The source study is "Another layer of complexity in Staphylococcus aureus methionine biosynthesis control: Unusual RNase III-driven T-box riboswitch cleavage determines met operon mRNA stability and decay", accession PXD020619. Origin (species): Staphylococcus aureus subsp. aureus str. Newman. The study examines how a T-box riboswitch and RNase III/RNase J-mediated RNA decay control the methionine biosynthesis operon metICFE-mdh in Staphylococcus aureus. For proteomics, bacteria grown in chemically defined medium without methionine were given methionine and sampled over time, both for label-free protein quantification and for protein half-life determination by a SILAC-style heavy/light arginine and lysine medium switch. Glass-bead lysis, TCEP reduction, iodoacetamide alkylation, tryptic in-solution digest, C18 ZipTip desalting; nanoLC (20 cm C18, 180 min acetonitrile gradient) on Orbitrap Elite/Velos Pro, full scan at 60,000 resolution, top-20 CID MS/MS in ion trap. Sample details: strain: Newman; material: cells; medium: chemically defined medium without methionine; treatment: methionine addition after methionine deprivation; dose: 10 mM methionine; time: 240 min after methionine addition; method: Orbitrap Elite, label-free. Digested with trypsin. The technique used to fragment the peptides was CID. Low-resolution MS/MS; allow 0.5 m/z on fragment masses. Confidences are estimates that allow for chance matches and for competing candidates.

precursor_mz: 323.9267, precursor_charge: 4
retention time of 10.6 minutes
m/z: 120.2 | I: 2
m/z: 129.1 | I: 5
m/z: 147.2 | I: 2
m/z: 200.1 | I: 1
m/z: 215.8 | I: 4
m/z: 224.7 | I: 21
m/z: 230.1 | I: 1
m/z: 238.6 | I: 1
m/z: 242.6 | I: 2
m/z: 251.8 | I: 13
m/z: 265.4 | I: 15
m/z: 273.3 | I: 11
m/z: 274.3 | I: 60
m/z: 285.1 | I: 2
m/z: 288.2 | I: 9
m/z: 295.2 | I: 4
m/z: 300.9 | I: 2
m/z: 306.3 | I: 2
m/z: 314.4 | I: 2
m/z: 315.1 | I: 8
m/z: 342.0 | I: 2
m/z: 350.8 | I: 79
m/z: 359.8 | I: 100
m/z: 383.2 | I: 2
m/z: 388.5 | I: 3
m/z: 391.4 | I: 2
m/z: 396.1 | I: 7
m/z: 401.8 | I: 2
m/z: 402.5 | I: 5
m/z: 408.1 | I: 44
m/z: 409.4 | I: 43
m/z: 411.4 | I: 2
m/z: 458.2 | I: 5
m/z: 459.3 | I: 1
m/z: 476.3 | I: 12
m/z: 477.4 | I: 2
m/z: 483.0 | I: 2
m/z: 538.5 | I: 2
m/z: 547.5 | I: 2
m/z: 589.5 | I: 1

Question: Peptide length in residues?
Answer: It has 11 residues.

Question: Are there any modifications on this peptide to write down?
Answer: None.

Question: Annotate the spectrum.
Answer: imm F (120.2), y1-H2O+ (129.1), y7+++ (273.3), b5++ (288.2), y5++ (295.2), y6-H2O++ (350.8), y6++ (359.8), y10+++ (408.1), y7++ (409.4), b4+ (476.3), b4+ 13C (477.4), y8++ (483.0)

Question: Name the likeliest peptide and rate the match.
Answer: AKEFVENAKEK
Estimated probability: 99%

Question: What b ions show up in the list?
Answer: b4 and b5.